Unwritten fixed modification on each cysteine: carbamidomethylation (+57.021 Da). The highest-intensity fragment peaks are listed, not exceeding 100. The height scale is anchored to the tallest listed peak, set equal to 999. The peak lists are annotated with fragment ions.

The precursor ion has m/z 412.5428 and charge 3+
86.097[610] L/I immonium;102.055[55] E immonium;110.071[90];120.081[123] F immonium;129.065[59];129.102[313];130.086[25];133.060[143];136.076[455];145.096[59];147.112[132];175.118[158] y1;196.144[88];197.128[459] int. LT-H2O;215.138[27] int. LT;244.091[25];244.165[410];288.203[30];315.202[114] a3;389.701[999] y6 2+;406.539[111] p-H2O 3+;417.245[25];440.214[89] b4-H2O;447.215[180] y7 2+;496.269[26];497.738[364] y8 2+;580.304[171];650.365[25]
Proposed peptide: QLTDFREGNR
Match confidence: highly likely
Modifications: none; Monoisotopic mass: 1234.6054 Da; Matched intensity: 61%; Backbone bonds with an ion: 4 of 9; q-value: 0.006; Taxon: Pseudomonas putida; Neutral mass: 1234.607 Da; Residues the ladder does not order: Q1-L2, F5-N9

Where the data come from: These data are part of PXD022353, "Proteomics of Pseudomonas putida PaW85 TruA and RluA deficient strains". Taxon: Pseudomonas putida KT2440. The sample: strain: PaW85 (KT2440 isogenic); material: whole cells; genotype: truA deletion; medium: M9 glucose + casamino acids; time: mid-log phase. The protein sample was treated with trypsin for digestion. Acquisition instrument: LTQ Orbitrap XL.